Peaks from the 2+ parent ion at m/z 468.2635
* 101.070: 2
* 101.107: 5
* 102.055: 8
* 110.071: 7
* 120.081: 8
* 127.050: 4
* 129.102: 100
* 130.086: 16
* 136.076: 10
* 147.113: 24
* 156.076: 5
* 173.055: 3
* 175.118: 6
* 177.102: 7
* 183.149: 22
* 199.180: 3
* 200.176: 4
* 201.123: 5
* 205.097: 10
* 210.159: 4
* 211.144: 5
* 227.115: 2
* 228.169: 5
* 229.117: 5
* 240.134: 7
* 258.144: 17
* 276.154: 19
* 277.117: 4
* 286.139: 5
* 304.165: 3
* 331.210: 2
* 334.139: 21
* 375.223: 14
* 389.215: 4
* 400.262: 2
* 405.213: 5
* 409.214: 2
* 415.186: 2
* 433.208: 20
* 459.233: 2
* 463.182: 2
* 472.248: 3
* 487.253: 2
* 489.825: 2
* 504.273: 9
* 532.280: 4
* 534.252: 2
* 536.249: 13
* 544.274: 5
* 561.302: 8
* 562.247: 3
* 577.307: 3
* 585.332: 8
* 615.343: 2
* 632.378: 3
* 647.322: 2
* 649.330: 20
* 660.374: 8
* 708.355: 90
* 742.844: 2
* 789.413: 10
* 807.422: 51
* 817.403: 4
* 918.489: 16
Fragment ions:
- 147.113: y1 +K
- 276.154: y2 +E
- 375.223: y3 +V
- 708.355: y6 +GFE
- 807.422: y7 +V
- 228.169: b2 +KV
- 561.302: b5 +GFE
- 660.374: b6 +V
- 789.413: b7 +E
- 129.102: y1-18
- 130.086: y1-17
- 258.144: y2-18
- 210.159: b2-18
- 211.144: b2-17
- 544.274: b5-17
- 101.107: a1
- 200.176: a2
- 632.378: a6
- 177.102: int GF-28
- 201.123: int EV-28
- 205.097: int GF
- 229.117: int EV
- 277.117: int FE
- 304.165: int VGF
- 334.139: int GFE
- 433.208: int VGFE
- 102.055: immonium E
- 120.081: immonium F
Possible identities:
- KVGFEVEK (very strong, 99%)
Modified residues: none
Chemical formula: C43H70N10O13
Precursor mass error: +0.1 ppm
Share of listed intensity explained: 71%
Cleavages seen: 5 of 7
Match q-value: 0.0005
Order not fixed by the main ion series: G3-E5

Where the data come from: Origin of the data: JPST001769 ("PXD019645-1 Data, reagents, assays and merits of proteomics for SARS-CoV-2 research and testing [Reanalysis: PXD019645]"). The peptides result from digestion with trypsin. Which instrument? Orbitrap Fusion Lumos.